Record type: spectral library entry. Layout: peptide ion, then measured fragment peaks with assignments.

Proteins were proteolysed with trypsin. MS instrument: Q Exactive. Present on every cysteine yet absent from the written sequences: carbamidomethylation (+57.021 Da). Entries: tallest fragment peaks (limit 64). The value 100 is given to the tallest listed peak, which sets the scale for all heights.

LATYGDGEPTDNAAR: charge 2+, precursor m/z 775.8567
picco 101.071 int. 3
picco 129.102 int. 10
picco 130.086 int. 2
picco 133.042 int. 7
picco 136.075 int. 32 "Imm-Y"
picco 157.133 int. 29 "a2"
picco 158.092 int. 3 "y1-NH3"
picco 169.133 int. 10
picco 171.112 int. 2
picco 173.092 int. 10 "int(AT)"
picco 175.119 int. 24 "y1"
picco 185.128 int. 54 "b2"
picco 187.071 int. 6 "int(GE)"
picco 192.101 int. 3
picco 193.097 int. 3 "int(YG-CO)"
picco 197.128 int. 4
picco 219.112 int. 4
picco 221.092 int. 5 "int(YG)"
picco 230.077 int. 2 "int(DN)"
picco 237.123 int. 48 "int(TY-CO)"
picco 240.170 int. 4
picco 241.153 int. 5
picco 242.150 int. 5
picco 246.155 int. 5 "y2"
picco 247.106 int. 7 "int(TY-H2O)"
picco 265.117 int. 11 "int(TY)"
picco 268.165 int. 28 "b3-H2O"
picco 272.105 int. 5
picco 286.176 int. 26 "b3"
picco 290.149 int. 3
picco 302.099 int. 2 "int(DGE)"
picco 307.143 int. 5
picco 317.193 int. 7 "y3"
picco 321.070 int. 2
picco 322.140 int. 5 "int(TYG)"
picco 336.118 int. 7 "int(YGD)"
picco 341.109 int. 4
picco 357.158 int. 4
picco 359.119 int. 3 "int(GDGE)"
picco 372.684 int. 4 "y7²⁺"
picco 403.233 int. 9
picco 431.235 int. 40 "y4"
picco 437.165 int. 4 "int(TYGD)"
picco 440.231 int. 2
picco 467.174 int. 8
picco 468.227 int. 3
picco 476.177 int. 2
picco 499.213 int. 4 "int(PTDNA)"
picco 522.182 int. 3
picco 546.261 int. 4 "y5"
picco 605.219 int. 3
picco 647.308 int. 4 "y6"
picco 663.293 int. 8
picco 726.349 int. 2 "y7-H2O"
picco 727.341 int. 7 "y7-NH3"
picco 744.362 int. 100 "y7"
picco 873.404 int. 6 "y8"
picco 930.425 int. 36 "y9"
picco 932.414 int. 3
picco 1045.450 int. 14 "y10"
picco 1084.417 int. 6
picco 1102.473 int. 45 "y11"
picco 1265.536 int. 14 "y12"
picco 1366.560 int. 5
Assignment confidence: confident, 99%